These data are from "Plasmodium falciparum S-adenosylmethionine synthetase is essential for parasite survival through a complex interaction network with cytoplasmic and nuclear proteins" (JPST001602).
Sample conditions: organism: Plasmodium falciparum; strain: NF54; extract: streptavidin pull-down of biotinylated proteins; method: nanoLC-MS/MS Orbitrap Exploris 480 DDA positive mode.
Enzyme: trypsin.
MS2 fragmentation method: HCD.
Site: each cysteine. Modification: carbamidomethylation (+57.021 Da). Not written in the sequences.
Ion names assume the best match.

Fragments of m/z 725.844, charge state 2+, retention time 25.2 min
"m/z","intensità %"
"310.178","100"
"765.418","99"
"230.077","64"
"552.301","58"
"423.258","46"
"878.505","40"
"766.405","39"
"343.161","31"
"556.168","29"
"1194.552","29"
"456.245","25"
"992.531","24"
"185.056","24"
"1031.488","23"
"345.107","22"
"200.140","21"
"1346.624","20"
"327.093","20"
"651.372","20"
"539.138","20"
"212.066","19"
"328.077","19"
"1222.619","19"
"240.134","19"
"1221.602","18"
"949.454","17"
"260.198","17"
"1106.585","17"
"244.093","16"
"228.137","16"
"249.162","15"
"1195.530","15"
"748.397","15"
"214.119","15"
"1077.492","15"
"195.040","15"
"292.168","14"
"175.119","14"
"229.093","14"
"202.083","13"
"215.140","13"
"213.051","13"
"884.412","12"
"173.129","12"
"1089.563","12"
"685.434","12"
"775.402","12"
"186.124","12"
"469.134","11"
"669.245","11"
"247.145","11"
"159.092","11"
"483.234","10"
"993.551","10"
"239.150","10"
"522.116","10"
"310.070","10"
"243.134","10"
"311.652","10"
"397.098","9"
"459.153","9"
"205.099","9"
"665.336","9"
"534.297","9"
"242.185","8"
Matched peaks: y2 (310.18), y3 (423.26), y4 (552.30), y5 (651.37), y6 (765.42), y7 (878.51), y8 (992.53), y9 (1106.59), y10 (1221.60), b2 (230.08), b3 (345.11), b4 (459.15), y2-H2O (292.17), y4-H2O (534.30), y6-NH3 (748.40), y9-NH3 (1089.56), b2-H2O (212.07), b2-NH3 (213.05), b3-H2O (327.09), b3-NH3 (328.08), b5-NH3 (556.17), b6-NH3 (669.25), a2 (202.08), int. NV-CO (186.12), int. NV (214.12), int. EI-CO (215.14), int. NN (229.09), int. EI (243.13), int. NVE (343.16), int. INVE (456.25)
Best hit: DNDNNINVEIYK
Est. probability: 99%
Formula: C61H95N17O24 | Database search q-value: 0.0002